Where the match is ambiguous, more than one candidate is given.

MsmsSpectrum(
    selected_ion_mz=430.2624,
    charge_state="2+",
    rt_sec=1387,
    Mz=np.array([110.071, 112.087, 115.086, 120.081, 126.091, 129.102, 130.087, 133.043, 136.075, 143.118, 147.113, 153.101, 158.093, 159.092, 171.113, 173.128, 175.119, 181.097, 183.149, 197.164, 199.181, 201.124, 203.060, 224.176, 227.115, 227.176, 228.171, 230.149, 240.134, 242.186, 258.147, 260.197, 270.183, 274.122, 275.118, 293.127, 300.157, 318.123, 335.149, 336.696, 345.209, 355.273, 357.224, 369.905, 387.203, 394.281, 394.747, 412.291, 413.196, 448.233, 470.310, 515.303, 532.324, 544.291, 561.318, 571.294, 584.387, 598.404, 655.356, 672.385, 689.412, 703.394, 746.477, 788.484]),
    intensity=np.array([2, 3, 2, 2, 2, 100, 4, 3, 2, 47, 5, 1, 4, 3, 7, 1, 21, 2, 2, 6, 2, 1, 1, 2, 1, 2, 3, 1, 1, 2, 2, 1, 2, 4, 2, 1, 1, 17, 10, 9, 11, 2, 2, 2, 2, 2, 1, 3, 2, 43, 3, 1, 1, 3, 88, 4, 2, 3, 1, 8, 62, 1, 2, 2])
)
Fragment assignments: {"175.12": "y1 +R", "335.15": "y2 +C[+57.0215]", "448.23": "y3 +L", "561.32": "y4 +L", "689.41": "y5 +K", "345.21": "y5^2", "788.48": "y6 +V", "394.75": "y6^2", "171.11": "b2 +AV", "412.29": "b4 +KL", "158.09": "y1-NH3", "318.12": "y2-NH3", "544.29": "y4-NH3", "672.39": "y5-NH3", "336.70": "y5-NH3^2", "153.10": "b2-H2O", "394.28": "b4-H2O", "143.12": "a2", "199.18": "int LL-CO", "227.18": "int LL", "228.17": "int VK", "242.19": "int KL", "274.12": "int LC[+57.0215]", "355.27": "int KLL", "387.20": "int LLC[+57.0215]", "515.30": "int KLLC[+57.0215]", "112.09": "R-NH3 immonium", "133.04": "C(cam) immonium"}
Top hit: AVKLLC[+57.0215]R
P(correct): 0.99
Mods: carbamidomethylation on C6
Monoisotopic mass: 858.5109 Da
Precursor error: -0.8 ppm
Backbone bonds with an ion: 6 of 6
Measured neutral mass: 858.510 Da
Order not shown by the fragments: none

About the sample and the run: Fragmentation method: HCD. Source: synthetic peptides.